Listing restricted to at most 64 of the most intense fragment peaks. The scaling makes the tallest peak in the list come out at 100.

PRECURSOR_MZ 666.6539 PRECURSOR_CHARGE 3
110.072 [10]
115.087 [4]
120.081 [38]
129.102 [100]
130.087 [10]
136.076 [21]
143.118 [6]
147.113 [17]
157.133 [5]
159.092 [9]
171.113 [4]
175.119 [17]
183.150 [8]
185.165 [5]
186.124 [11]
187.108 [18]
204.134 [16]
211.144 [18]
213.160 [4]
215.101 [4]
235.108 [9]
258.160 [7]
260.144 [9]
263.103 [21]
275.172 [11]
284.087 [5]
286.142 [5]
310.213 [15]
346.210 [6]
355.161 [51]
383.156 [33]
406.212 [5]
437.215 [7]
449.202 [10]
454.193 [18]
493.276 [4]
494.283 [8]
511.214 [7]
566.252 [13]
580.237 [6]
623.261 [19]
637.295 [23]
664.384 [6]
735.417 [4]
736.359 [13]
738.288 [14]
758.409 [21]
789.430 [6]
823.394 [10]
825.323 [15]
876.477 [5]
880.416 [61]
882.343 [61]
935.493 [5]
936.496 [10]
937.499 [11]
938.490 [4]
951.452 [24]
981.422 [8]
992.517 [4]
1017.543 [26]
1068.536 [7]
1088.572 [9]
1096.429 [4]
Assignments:
* 129.102 = y1-H2O
* 130.087 = y1-NH3
* 136.076 = Y immonium
* 147.113 = y1
* 186.124 = y2-H2O
* 187.108 = y2-NH3
* 204.134 = y2
* 260.144 = b2
* 275.172 = y3
* 286.142 = internal-GLD
* 310.213 = internal-PLV
* 406.212 = y4
* 449.202 = internal-YGLD
* 566.252 = y5
* 623.261 = y6
* 738.288 = y7
* 789.430 = b7
* 825.323 = y8
* 882.343 = y9
* 981.422 = y10
* 1017.543 = b9
* 1096.429 = y11
Rank 1: MKPLVYGLDVGSDGC[+57.0215]MAGK (confidence 99%)
Mods: carbamidomethylation on C15; Share of listed intensity explained: 44%; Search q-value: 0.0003; Protein match: Subtilisin-like protease (BRADI_2g51440v3, A0A0Q3N0I0); Protein positions: 378-396; Taxon: Brachypodium distachyon; Residues the ladder does not order: M1-K2, P3-G7

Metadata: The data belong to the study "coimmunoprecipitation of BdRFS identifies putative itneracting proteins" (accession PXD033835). Origin (species): Brachypodium distachyon. Conditions of this sample: material: leaf; health: healthy; extract: co-immunoprecipitation eluate, in-gel trypsin digest. The digesting enzyme was trypsin. Instrument: Q Exactive HF. Charge deconvolution was applied to those fragments whose charge was readable.